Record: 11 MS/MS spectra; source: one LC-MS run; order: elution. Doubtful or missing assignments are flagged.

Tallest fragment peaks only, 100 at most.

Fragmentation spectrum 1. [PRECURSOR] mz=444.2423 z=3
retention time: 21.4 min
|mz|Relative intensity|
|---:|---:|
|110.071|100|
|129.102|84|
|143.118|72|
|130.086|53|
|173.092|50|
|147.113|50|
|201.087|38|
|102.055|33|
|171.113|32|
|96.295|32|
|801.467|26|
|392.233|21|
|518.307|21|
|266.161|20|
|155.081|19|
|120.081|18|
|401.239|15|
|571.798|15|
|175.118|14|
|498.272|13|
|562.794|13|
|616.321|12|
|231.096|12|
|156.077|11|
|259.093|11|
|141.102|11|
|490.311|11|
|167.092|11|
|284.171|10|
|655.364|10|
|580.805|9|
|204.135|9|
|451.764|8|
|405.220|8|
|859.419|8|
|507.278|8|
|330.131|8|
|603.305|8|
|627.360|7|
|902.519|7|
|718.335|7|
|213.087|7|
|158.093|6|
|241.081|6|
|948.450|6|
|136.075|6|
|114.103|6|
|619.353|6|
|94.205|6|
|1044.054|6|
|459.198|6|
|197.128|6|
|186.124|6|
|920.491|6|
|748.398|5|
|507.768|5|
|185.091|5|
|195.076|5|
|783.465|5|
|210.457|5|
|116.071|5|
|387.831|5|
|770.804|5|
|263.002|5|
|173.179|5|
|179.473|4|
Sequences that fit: {"VAEETPH[+57.0215]LIHK": "70%"}
Precursor neutral mass: 1329.705 Da
Peak labels: 102.055 [E immonium], 110.071 [H immonium], 129.102 [y1-H2O], 130.086 [y1-NH3], 143.118 [a2], 147.113 [y1], 171.113 [b2], 266.161 [y2-H2O], 284.171 [y2], 330.131 [internal AEE], 401.239 [y6²⁺], 405.220 [internal PH[+57.0215]L], 451.764 [y7²⁺], 507.278 [y8-H2O²⁺], 507.768 [y8-NH3²⁺], 518.307 [internal PH[+57.0215]LI], 571.798 [y9-H2O²⁺], 580.805 [y9²⁺], 616.321 [y10²⁺], 655.364 [internal PH[+57.0215]LIH], 801.467 [y6], 902.519 [y7]

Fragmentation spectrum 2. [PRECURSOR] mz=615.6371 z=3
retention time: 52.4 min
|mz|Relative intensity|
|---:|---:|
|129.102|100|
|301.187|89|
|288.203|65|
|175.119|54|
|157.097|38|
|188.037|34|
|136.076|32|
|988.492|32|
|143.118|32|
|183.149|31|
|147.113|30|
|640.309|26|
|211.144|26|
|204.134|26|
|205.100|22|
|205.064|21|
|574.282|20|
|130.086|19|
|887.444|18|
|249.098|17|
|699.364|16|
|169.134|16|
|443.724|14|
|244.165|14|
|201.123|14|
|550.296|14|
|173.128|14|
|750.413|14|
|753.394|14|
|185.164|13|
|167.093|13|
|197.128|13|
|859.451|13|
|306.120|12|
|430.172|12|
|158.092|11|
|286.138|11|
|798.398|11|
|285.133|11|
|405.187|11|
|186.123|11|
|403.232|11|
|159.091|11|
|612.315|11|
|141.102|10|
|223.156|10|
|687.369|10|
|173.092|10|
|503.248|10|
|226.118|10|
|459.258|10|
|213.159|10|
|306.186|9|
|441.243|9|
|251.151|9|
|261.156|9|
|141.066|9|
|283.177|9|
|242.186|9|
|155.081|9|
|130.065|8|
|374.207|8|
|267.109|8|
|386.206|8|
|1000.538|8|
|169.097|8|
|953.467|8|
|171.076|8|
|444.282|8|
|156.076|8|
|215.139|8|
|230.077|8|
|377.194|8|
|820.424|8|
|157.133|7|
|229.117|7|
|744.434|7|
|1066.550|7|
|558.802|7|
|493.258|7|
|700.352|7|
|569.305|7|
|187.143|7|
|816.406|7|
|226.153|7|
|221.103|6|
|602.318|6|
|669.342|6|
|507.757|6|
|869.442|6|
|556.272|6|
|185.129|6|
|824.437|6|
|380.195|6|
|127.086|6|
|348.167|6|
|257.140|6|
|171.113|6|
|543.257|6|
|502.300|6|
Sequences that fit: {"[+57.0215]-TMNTPHGDAITVFDLR": "20%", "TMNTPH[+57.0215]GDAITVFDLR": "15%"}
Precursor neutral mass: 1843.889 Da
Peak labels for the first candidate: 158.092 [y1-NH3], 175.119 [y1], 288.203 [y2], 386.206 [y3-NH3], 403.232 [y3], 459.258 [y8-NH3²⁺], 550.296 [y4], 750.413 [y6]

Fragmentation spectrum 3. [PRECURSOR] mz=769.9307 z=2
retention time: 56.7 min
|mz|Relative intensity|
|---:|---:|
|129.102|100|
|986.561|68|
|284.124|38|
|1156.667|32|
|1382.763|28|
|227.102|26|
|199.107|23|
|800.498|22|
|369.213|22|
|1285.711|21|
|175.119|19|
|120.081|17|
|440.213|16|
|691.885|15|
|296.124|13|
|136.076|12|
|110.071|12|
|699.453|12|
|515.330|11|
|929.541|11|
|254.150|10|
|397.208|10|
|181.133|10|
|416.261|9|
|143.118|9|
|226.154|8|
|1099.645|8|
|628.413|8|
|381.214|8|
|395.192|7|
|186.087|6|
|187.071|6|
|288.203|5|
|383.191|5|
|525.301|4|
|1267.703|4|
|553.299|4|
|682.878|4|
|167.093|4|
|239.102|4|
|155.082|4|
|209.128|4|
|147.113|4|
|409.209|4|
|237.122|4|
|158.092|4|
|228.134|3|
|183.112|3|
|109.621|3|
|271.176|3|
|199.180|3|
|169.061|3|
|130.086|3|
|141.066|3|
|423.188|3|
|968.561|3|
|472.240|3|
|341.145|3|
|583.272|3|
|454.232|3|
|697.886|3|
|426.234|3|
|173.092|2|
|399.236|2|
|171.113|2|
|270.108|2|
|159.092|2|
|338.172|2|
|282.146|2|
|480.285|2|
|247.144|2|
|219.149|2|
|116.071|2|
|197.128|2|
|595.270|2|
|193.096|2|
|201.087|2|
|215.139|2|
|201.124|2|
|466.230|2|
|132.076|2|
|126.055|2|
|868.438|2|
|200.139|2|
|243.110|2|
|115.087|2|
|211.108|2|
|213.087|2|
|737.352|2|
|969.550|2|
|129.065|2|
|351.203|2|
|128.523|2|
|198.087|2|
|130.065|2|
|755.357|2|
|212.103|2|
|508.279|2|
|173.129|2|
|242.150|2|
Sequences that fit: {"[+57.0215]-VPEGIGETAIVQIR": "85%"}
Calculated monoisotopic mass: 1537.8464 Da
Precursor mass error: +0.3 ppm
Explained intensity: 72%
Organism: Escherichia coli
Precursor neutral mass: 1537.847 Da
Peak labels: 129.102 [a1], 143.118 [internal GI-CO], 155.082 [internal TA-H2O], 158.092 [y1-NH3], 169.061 [internal EG-H2O], 171.113 [internal GI], 173.092 [internal TA], 175.119 [y1], 187.071 [internal EG], 199.107 [internal PE-CO], 200.139 [internal VQ-CO], 226.154 [a2], 227.102 [internal PE], 228.134 [internal VQ], 242.150 [internal QI], 254.150 [b2], 271.176 [y2-NH3], 284.124 [internal PEG], 288.203 [y2], 383.191 [b3], 397.208 [internal PEGI], 399.236 [y3-NH3], 416.261 [y3], 440.213 [b4], 454.232 [internal PEGIG], 515.330 [y4], 525.301 [a5], 553.299 [b5], 583.272 [internal PEGIGE], 628.413 [y5], 682.878 [y13-H2O²⁺], 691.885 [y13²⁺], 699.453 [y6], 800.498 [y7], 929.541 [y8], 968.561 [y9-H2O], 986.561 [y9], 1099.645 [y10], 1156.667 [y11], 1267.703 [y12-H2O], 1285.711 [y12], 1382.763 [y13]

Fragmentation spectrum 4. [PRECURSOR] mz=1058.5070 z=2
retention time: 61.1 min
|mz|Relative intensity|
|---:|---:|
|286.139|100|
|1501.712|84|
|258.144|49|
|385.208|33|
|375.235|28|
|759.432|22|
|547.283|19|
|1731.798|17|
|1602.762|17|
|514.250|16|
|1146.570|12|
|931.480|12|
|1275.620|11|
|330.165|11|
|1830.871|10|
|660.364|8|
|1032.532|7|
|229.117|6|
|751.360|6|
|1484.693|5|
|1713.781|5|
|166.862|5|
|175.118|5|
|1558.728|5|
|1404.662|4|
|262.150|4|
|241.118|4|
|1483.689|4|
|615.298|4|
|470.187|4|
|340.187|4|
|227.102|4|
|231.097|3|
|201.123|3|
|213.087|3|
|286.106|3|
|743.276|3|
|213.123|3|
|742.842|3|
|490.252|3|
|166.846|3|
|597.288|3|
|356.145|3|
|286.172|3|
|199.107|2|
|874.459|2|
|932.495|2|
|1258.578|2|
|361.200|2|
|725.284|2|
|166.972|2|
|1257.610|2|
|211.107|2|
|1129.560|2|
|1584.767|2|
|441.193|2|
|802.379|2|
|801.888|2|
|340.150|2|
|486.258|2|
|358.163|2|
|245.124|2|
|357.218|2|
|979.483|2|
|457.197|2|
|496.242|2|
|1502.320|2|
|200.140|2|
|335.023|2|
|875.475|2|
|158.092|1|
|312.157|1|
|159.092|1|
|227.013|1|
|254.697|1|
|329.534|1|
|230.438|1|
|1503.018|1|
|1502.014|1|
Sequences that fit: {"[+57.0215]-VEVETPEENTGDVIGDLSR": "60%", "VE[+57.0215]VETPEENTGDVIGDLSR": "10%"}
Precursor neutral mass: 2114.999 Da
Peak labels for the first candidate: 158.092 [y1-NH3], 175.118 [y1], 199.107 [internal TP], 201.123 [internal LS], 211.107 [internal EV-H2O], 213.087 [internal ET-H2O], 227.102 [internal PE], 229.117 [internal EV], 231.097 [internal ET], 245.124 [y2-NH3], 258.144 [a2], 262.150 [y2], 286.139 [b2], 312.157 [internal VET-H2O], 330.165 [internal VET], 340.150 [internal EVE-H2O], 356.145 [internal PEE], 357.218 [a3], 358.163 [internal EVE], 375.235 [y3], 385.208 [b3], 470.187 [internal PEEN], 486.258 [a4], 496.242 [b4-H2O], 514.250 [b4], 547.283 [y5], 597.288 [b5-H2O], 615.298 [b5], 660.364 [y6], 742.842 [y14-NH3²⁺], 751.360 [y14²⁺], 759.432 [y7], 801.888 [y15²⁺], 874.459 [y8], 931.480 [y9], 1032.532 [y10], 1129.560 [y11-NH3], 1146.570 [y11], 1257.610 [y12-H2O], 1258.578 [y12-NH3], 1275.620 [y12], 1404.662 [y13], 1483.689 [y14-H2O], 1484.693 [y14-NH3], 1501.712 [y14], 1584.767 [y15-H2O], 1602.762 [y15], 1713.781 [y16-H2O], 1731.798 [y16], 1830.871 [y17]

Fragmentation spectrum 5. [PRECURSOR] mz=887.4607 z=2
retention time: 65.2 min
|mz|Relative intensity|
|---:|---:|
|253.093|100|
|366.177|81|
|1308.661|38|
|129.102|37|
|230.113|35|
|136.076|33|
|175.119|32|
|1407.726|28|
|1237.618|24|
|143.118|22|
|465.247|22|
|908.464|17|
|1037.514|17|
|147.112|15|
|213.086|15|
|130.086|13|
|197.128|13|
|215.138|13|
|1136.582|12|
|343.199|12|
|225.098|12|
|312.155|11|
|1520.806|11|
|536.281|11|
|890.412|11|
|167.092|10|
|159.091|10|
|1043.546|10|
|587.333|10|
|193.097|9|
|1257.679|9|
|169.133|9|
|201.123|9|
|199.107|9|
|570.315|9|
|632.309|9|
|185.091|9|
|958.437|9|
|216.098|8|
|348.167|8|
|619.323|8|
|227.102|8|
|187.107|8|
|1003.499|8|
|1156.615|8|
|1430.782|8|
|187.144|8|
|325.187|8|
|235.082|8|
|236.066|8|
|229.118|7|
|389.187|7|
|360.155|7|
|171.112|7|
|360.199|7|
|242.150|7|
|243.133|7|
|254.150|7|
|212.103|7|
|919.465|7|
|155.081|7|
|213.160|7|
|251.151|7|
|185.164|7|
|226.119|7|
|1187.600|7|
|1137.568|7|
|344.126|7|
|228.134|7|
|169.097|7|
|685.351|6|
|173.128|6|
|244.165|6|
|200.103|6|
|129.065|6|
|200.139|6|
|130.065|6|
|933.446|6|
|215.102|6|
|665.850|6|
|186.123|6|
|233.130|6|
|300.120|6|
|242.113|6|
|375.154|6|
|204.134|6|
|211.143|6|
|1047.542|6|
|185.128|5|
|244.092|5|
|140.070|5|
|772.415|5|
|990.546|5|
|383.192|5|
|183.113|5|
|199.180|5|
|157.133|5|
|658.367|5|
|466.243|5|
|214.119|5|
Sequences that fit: {"DHLVATVESYAPLMAR selected as M+1": "90%"}
Calculated monoisotopic mass: 1771.8927 Da
Explained intensity: 49%
Organism: Escherichia coli
Precursor neutral mass: 1772.907 Da (M+1 peak)
Peak labels: 136.076 [Y immonium], 143.118 [internal VA-CO], 169.097 [internal AP], 171.112 [internal VA], 173.128 [internal TV-CO], 175.119 [y1], 183.113 [internal TV-H2O], 185.164 [internal LV-CO], 201.123 [internal TV], 211.143 [internal PL], 213.160 [internal LV], 225.098 [a2], 229.118 [internal VE], 235.082 [b2-H2O], 251.151 [internal HL], 253.093 [b2], 348.167 [b3-H2O], 366.177 [b3], 465.247 [b4], 536.281 [b5], 587.333 [y5], 619.323 [y11²⁺], 658.367 [y6], 908.464 [y8], 1037.514 [y9], 1136.582 [y10], 1237.618 [y11], 1308.661 [y12], 1407.726 [y13], 1520.806 [y14]

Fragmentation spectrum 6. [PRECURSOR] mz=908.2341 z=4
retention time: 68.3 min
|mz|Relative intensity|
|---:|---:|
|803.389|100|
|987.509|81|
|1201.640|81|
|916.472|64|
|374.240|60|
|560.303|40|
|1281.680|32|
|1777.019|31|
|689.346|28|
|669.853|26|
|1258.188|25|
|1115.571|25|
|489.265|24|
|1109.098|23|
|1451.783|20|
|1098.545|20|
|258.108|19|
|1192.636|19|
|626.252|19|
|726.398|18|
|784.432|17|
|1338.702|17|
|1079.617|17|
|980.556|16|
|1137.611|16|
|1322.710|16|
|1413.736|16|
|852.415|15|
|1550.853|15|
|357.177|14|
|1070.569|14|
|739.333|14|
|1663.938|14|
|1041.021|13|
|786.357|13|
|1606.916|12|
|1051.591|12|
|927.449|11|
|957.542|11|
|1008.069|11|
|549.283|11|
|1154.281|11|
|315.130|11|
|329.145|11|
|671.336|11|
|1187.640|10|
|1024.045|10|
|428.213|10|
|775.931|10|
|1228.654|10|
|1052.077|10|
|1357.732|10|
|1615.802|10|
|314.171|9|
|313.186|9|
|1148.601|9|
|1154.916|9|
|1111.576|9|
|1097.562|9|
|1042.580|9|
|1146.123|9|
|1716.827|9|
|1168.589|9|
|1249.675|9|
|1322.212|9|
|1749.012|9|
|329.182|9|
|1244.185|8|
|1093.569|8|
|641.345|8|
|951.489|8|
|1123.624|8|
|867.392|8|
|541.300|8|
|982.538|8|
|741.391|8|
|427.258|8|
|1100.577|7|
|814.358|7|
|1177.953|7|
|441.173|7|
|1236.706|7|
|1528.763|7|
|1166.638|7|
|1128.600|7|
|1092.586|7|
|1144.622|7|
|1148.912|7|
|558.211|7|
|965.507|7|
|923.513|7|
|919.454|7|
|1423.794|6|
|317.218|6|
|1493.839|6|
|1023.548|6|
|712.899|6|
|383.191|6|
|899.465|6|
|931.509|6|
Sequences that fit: {"VAGEALSRPVVSDGLVLIHTSN[+0.9840]GQLQALNEADGAVK": "98%"}
Calculated monoisotopic mass: 3628.9061 Da
Precursor mass error: +0.3 ppm
Explained intensity: 76%
Organism: Escherichia coli
Precursor neutral mass: 3628.907 Da
Peak labels: 258.108 [internal AGE], 313.186 [internal LQA], 314.171 [internal EAL], 315.130 [internal NEA], 317.218 [y3], 329.145 [internal AGEA], 329.182 [a4], 357.177 [b4], 374.240 [y4], 428.213 [b5], 441.173 [internal HTSN[+0.9840]], 489.265 [y5], 541.300 [b6], 549.283 [y11-H2O²⁺], 560.303 [y6], 641.345 [b13²⁺], 669.853 [b14²⁺], 671.336 [y7-H2O], 689.346 [y7], 726.398 [b15²⁺], 775.931 [b16²⁺], 784.432 [b8], 786.357 [y8-NH3], 803.389 [y8], 916.472 [y9], 927.449 [y18²⁺], 957.542 [b19²⁺], 980.556 [b10], 987.509 [y10], 1008.069 [b20²⁺], 1042.580 [b21-H2O²⁺], 1051.591 [b21²⁺], 1079.617 [b11], 1097.562 [y11-H2O], 1098.545 [y11-NH3], 1100.577 [b22-NH3²⁺], 1109.098 [b22²⁺], 1115.571 [y11], 1128.600 [b23-H2O²⁺], 1137.611 [b23²⁺], 1192.636 [b24-H2O²⁺], 1201.640 [b24²⁺], 1228.654 [y12], 1249.675 [b25-NH3²⁺], 1258.188 [b25²⁺], 1281.680 [b13], 1322.212 [b26²⁺], 1322.710 [b26²⁺ 13C], 1338.702 [b14], 1357.732 [b27²⁺], 1413.736 [y14], 1423.794 [a15], 1451.783 [b15], 1528.763 [y15], 1550.853 [b16], 1615.802 [y16], 1663.938 [b17], 1716.827 [y17], 1777.019 [b18]

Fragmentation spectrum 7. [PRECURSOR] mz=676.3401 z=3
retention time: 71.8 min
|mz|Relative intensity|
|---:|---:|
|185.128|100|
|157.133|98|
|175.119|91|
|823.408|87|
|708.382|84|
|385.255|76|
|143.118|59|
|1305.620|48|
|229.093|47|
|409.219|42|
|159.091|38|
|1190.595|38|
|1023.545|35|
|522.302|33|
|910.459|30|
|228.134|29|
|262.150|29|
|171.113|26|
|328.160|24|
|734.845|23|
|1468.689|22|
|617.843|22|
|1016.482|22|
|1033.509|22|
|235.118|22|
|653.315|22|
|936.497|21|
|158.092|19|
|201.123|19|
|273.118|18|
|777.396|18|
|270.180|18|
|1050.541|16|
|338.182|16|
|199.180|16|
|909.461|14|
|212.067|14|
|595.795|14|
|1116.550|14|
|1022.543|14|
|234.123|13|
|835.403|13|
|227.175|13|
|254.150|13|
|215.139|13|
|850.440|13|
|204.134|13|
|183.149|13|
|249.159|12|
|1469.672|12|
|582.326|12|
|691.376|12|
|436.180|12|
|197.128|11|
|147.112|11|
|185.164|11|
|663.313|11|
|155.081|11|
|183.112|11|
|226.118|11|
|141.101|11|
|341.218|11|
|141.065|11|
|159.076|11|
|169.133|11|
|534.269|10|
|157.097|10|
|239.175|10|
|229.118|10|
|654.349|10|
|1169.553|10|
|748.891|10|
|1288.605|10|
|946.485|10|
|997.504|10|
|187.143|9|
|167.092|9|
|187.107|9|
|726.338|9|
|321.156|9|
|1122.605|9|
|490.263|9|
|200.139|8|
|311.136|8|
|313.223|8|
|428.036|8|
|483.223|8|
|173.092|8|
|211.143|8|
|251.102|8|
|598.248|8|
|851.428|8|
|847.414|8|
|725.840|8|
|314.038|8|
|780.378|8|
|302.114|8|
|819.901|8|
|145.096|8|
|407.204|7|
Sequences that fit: {"[+57.0215]-LAVGLYDGMNLDWLAYR": "35%", "LAVGLYD[+57.0215]GMNLDWLAYR": "10%", "LAVGLYDGM[+57.0215]NLDWLAYR": "5%"}
Precursor neutral mass: 2025.998 Da
Peak labels for the first candidate: 143.118 [a1], 158.092 [y1-NH3], 159.091 [W immonium], 171.113 [b1], 175.119 [y1], 228.134 [internal AVG], 270.180 [internal VGL], 313.223 [a3], 321.156 [y2-NH3], 338.182 [y2], 341.218 [b3], 409.219 [y3], 522.302 [y4], 534.269 [internal WLAY], 708.382 [y5], 823.408 [y6], 936.497 [y7], 1033.509 [y8-NH3], 1050.541 [y8]

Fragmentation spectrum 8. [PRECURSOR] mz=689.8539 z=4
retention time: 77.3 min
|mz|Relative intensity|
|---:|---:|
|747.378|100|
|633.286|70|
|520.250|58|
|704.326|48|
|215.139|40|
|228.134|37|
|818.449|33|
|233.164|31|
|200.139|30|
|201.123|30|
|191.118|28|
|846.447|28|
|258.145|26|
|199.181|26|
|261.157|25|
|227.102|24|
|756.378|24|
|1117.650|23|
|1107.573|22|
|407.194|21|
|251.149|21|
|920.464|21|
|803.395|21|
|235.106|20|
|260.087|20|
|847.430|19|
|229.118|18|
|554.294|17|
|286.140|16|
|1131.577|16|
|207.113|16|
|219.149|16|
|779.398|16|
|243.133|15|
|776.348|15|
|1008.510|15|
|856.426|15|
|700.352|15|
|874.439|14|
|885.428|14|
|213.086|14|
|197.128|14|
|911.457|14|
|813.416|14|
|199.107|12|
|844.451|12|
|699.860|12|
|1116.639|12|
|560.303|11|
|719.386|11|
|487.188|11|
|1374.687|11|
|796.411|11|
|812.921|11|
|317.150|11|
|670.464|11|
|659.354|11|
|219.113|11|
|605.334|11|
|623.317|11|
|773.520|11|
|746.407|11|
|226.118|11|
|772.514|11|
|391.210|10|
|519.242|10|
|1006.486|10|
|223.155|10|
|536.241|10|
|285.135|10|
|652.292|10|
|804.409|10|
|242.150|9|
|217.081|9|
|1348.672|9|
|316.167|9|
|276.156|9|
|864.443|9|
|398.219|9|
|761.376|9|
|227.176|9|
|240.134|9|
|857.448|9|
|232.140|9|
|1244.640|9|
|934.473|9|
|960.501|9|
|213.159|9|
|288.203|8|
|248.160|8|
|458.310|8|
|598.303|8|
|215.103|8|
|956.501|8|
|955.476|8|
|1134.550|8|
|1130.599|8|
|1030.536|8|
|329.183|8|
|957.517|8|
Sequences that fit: {"RAYELNVFSFFHLSQLVAPEMEK selected as M+1": "99%"}
Calculated monoisotopic mass: 2754.3840 Da
Explained intensity: 39%
Organism: Escherichia coli
Precursor neutral mass: 2755.386 Da (M+1 peak)
Peak labels: 258.145 [y2-H2O], 276.156 [y2], 317.150 [y5²⁺], 329.183 [internal LSQ], 391.210 [b3], 398.219 [internal FHL], 407.194 [y3], 487.188 [internal PEME], 520.250 [b4], 536.241 [y4], 633.286 [y5], 704.326 [y6], 719.386 [a6], 747.378 [b6], 756.378 [b12²⁺], 803.395 [y7], 804.409 [b13-NH3²⁺], 812.921 [b13²⁺], 813.416 [b13²⁺ 13C], 818.449 [a7], 846.447 [b7], 847.430 [b14-H2O²⁺], 856.426 [b14²⁺], 911.457 [b15-H2O²⁺], 920.464 [b15²⁺], 955.476 [y16²⁺], 1131.577 [y10], 1244.640 [y11], 1374.687 [b11]

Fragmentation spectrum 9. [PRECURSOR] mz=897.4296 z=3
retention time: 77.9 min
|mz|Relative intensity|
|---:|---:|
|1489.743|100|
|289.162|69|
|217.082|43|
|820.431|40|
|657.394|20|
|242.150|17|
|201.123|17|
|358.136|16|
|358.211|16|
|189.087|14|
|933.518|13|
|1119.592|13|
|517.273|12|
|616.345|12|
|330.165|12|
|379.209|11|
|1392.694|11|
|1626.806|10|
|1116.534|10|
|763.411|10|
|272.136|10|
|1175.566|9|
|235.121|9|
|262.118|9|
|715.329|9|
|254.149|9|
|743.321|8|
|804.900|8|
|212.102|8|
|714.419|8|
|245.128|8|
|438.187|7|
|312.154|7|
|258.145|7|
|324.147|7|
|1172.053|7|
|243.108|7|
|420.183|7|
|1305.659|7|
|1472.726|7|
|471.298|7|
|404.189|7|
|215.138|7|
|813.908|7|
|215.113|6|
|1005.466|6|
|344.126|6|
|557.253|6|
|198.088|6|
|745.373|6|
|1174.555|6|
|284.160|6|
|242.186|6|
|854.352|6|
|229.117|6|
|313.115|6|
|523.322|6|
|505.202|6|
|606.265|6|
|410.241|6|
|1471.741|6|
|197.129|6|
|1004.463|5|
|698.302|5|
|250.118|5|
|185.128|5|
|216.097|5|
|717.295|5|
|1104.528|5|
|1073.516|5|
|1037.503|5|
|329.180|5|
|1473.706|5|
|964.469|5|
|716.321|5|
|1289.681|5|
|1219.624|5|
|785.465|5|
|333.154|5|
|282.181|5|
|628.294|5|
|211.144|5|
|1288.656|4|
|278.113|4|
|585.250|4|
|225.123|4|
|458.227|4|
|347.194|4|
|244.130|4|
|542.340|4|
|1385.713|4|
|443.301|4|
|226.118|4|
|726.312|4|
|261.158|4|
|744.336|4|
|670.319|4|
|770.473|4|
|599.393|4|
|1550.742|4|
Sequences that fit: {"TDIQSAFNWHPSGEWLGFVLDNR selected as M+1": "90%", "TDIQSAFN[+0.9840]WHPSGEWLGFVLDNR": "5%"}
Calculated monoisotopic mass: 2688.2721 Da
Explained intensity: 59%
Organism: Escherichia coli
Precursor neutral mass: 2689.267 Da (M+1 peak)
Peak labels for the first candidate: 189.087 [a2], 198.088 [internal QS-H2O], 201.123 [internal DI-CO], 216.097 [internal QS], 217.082 [b2], 229.117 [internal DI], 235.121 [internal HP], 242.150 [internal IQ], 262.118 [internal FN], 272.136 [y2-NH3], 289.162 [y2], 312.154 [b3-H2O], 324.147 [internal WH], 329.180 [internal IQS], 330.165 [b3], 333.154 [internal AFN], 404.189 [y3], 438.187 [internal NWH], 458.227 [b4], 517.273 [y4], 616.345 [y5], 670.319 [internal PSGEWL], 745.373 [y13²⁺], 763.411 [y6], 804.900 [y14-H2O²⁺], 813.908 [y14²⁺], 820.431 [y7], 933.518 [y8], 1037.503 [y17²⁺], 1116.534 [y19²⁺], 1119.592 [y9], 1172.053 [y20-NH3²⁺], 1305.659 [y11], 1392.694 [y12], 1471.741 [y13-H2O], 1472.726 [y13-NH3], 1489.743 [y13], 1626.806 [y14]

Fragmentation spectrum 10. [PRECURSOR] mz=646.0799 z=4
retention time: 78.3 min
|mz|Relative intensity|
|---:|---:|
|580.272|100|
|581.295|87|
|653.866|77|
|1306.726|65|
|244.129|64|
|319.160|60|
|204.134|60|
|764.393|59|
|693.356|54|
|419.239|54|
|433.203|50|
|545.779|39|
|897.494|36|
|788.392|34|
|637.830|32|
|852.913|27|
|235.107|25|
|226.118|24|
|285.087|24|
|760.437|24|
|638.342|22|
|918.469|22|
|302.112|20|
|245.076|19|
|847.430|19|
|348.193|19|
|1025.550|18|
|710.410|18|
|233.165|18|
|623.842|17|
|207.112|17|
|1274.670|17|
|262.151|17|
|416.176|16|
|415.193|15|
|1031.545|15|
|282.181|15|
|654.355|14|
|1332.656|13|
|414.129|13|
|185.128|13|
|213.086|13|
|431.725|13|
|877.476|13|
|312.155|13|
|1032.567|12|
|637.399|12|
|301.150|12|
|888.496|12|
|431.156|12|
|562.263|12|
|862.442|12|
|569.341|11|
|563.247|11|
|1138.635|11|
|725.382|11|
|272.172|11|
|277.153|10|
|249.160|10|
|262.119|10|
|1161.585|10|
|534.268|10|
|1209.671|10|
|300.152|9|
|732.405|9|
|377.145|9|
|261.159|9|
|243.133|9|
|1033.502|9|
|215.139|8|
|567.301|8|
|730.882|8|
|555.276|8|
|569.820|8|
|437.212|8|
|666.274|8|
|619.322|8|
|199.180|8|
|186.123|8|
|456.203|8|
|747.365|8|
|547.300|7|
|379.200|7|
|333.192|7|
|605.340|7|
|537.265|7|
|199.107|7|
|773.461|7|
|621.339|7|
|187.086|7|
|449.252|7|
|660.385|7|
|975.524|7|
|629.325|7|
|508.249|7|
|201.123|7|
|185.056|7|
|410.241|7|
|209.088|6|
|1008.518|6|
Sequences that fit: {"KDPDVVAHIDAIWDELAIFNN[+0.9840]GK": "98%"}
Calculated monoisotopic mass: 2580.2860 Da
Precursor mass error: +1.7 ppm
Explained intensity: 54%
Organism: Escherichia coli
Precursor neutral mass: 2580.290 Da
Peak labels: 185.128 [internal AI], 186.123 [y2-H2O], 204.134 [y2], 213.086 [internal DP], 215.139 [internal EL-CO], 226.118 [b2-H2O], 233.165 [internal IF-CO], 243.133 [internal EL], 244.129 [b2], 245.076 [internal DE], 261.159 [internal IF], 262.119 [internal FN], 301.150 [y3-H2O], 302.112 [internal WD], 312.155 [internal PDV], 319.160 [y3], 377.145 [internal FNN[+0.9840]], 415.193 [y4-H2O], 416.176 [y4-NH3], 431.156 [internal WDE], 431.725 [b8²⁺], 433.203 [y4], 437.212 [internal AHID], 537.265 [b5-H2O], 545.779 [b10²⁺], 555.276 [b5], 563.247 [y5-NH3], 580.272 [y5], 581.295 [b11²⁺], 619.322 [internal PDVVAH], 629.325 [b12-NH3²⁺], 693.356 [y6], 725.382 [b7], 730.882 [b13²⁺], 747.365 [y7-NH3], 764.393 [y7], 788.392 [b14²⁺], 852.913 [b15²⁺], 862.442 [b8], 877.476 [y8], 975.524 [b9], 1161.585 [b11], 1274.670 [b12]

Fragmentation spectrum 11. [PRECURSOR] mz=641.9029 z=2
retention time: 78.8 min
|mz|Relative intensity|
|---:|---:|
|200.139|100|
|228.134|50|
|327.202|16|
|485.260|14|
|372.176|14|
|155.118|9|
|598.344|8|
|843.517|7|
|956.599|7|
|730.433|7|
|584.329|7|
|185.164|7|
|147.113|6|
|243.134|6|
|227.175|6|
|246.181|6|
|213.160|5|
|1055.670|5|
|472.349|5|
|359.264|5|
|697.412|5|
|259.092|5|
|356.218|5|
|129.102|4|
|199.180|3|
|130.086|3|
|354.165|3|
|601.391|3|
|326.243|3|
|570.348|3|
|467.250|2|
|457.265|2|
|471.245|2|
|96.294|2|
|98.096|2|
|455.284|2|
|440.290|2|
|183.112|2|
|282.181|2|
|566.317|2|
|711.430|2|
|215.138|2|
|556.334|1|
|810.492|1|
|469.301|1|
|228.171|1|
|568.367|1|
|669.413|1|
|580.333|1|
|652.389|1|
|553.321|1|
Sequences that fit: {"[+57.0215]-GLVLIEELLVK": "70%"}
Precursor neutral mass: 1281.791 Da
Peak labels: 129.102 [y1-H2O], 130.086 [y1-NH3], 147.113 [y1], 185.164 [internal LV-CO], 199.180 [internal LI-CO], 200.139 [a2], 213.160 [internal LV], 215.138 [internal IE-CO], 227.175 [internal LI], 228.134 [b2], 228.171 [y2-H2O], 243.134 [internal IE], 246.181 [y2], 259.092 [internal EE], 326.243 [internal LVL], 327.202 [b3], 354.165 [internal IEE-H2O], 356.218 [internal LIE], 359.264 [y3], 372.176 [internal IEE], 440.290 [b4], 455.284 [internal VLIE], 472.349 [y4], 485.260 [internal LIEE], 601.391 [y5], 730.433 [y6], 843.517 [y7], 956.599 [y8], 1055.670 [y9]

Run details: Species of origin: Escherichia coli. The digest was prepared with trypsin. Acquisition details: instrument Q Exactive, fragmentation HCD.